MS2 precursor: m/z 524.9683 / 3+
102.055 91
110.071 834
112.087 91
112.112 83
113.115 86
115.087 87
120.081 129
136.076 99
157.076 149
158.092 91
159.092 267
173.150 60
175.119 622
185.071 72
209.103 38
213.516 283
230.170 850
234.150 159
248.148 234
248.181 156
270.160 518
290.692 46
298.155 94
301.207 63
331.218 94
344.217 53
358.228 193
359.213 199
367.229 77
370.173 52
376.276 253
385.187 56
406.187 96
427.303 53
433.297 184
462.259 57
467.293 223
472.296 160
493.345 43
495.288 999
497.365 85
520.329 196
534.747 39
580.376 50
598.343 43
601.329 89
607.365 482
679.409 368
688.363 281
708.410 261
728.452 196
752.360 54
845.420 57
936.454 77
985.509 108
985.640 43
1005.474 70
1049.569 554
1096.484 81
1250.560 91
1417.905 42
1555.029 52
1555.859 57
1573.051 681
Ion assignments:
ion	m/z
y1 +K(tmt)	376.276
y2 +G	433.297
y3 +S	520.329
y4 +S	607.365
y5 +T	708.410
b1 +(tmt)-A	301.207
b2 +G	358.228
b3 +H	495.288
b3++	248.148
b5 +IA	679.409
a3	467.293
imm H	110.071
imm W	159.092
tag ion	230.170
Rank 1: (tmt)-AGHIAWTSSGK(tmt) (confidence 0.99)
Molecular formula: C65[13C]8H115N17[15N]2O19
Error: +0.3 ppm
Share of listed intensity explained: 45%
Bonds covered: 9 of 10
Source protein: Apolipoprotein B-100 (APOB, P04114)
Protein's organism: Homo sapiens
Measured neutral mass: 1571.883 Da
Stretches of unproven order: I4-A5

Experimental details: Sample: Homo sapiens. Sample conditions: material: esophageal biopsy; multiplexed: Barrett's esophagus, paired adjacent normal and non-Barrett's control biopsies. The proteins had been digested by trypsin. The instrument used was Q Exactive HF-X. Fragment peaks have been charge-reduced to 1+ wherever their charge could be determined.